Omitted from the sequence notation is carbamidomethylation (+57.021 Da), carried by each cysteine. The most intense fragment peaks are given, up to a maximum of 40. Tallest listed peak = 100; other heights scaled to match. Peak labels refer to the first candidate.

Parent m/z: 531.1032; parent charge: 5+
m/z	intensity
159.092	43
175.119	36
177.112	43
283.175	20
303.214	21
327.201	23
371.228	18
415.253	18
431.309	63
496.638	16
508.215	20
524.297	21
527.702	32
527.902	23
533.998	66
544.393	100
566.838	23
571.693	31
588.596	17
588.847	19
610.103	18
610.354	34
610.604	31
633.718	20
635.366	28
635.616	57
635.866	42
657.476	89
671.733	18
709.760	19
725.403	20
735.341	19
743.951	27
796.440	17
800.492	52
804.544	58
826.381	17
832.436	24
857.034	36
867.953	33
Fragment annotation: {"y1 +R": 175.119, "y2 +K": 303.214, "y3 +K": 431.309, "y4 +L": 544.393, "y5 +L": 657.476, "y6 +F": 804.544, "y12 2+": 743.951, "y13 2+ +I": 800.492, "y13 3+": 533.998, "y14 2+ +L": 857.034, "y14 3+": 571.693, "y15 3+ +W": 633.718, "y16 3+ +N": 671.733, "b5-H2O": 508.215, "b7-H2O": 735.341, "parent-NH3 5+": 527.702, "W immonium": 159.092, "parent-NH3 5+ iso1": 527.902}
First choice: [Acetyl]-ATSSHLNWLIIRNNNAFLLKKR, 99%
Molecular formula: C120H195N37O31
Calculated monoisotopic mass: 2650.4820 Da
Matched intensity: 57%
Backbone bonds with an ion: 11 of 21
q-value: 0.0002
Order not shown by the fragments: A1-L6, I11-A16

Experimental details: The sample under study is from Drosophila melanogaster. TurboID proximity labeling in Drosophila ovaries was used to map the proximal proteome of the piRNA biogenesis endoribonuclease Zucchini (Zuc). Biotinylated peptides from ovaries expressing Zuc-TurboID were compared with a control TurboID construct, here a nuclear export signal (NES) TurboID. Recorded for this sample: material: ovary; extract: streptavidin-enriched biotinylated peptides. Proteolysis was carried out with trypsin. How were the spectra acquired? On Orbitrap Eclipse, using HCD.